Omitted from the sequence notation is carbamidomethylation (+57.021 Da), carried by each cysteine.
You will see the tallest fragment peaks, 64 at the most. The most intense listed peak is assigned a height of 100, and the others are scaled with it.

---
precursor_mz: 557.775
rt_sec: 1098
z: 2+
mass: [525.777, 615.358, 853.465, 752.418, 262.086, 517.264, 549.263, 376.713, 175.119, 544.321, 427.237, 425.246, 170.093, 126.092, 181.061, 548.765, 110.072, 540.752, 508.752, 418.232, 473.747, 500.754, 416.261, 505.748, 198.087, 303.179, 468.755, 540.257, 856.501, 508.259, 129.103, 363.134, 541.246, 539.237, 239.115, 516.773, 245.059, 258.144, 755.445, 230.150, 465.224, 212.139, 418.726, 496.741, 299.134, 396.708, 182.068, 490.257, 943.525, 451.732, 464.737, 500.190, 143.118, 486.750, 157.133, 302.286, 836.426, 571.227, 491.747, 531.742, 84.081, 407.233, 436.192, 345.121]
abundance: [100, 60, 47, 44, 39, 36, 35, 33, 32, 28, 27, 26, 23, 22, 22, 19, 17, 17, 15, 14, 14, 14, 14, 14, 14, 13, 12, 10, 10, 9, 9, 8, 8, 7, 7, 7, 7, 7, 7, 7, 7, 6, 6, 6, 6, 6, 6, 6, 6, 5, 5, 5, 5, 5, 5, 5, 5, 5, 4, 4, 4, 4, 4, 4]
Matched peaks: 175.12 (y(1)), 303.18 (y(2)), 416.26 (y(3)), 544.32 (y(4)), 615.36 (y(5)), 752.42 (y(6)), 376.71 (y(6)++), 853.47 (y(7)), 427.24 (y(7)++), 500.75 (y(8)++), 262.09 (b(2)), 363.13 (b(3)), 500.19 (b(4)), 571.23 (b(5)), 418.23 (y(7)-H2O++), 418.73 (y(7)-NH3++), 468.76 (y(8)-CH4SO++), 491.75 (y(8)-H2O++), 198.09 (b(2)-CH4SO), 245.06 (b(2)-NH3), 299.13 (b(3)-CH4SO), 345.12 (b(3)-H2O), 436.19 (b(4)-CH4SO), 525.78 (p-CH4SO++), 548.77 (p-H2O++), 549.26 (p-NH3++), 239.12 (internal-TH), 110.07 (imm H)
Possible peptides:
* NM[Oxidation]THAQLQR - firm
Calculated mass: 1113.5349 Da | Share of listed intensity explained: 63% | Bonds covered: 8 of 8 | Source protein: Uncharacterized protein (Esi_0220_0028, D8LIN1) | Location: 84-92 | Species: Ectocarpus siliculosus

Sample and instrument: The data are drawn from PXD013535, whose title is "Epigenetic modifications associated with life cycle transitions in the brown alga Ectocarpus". Material from Ectocarpus siliculosus was analysed. Recorded for this sample: strain: Ec32; material: histones from isolated nuclei; extract: acid-extracted histones, SDS-PAGE gel band, protease digest. The protease used was trypsin. Instrument and fragmentation method: Q Exactive HF-X, HCD.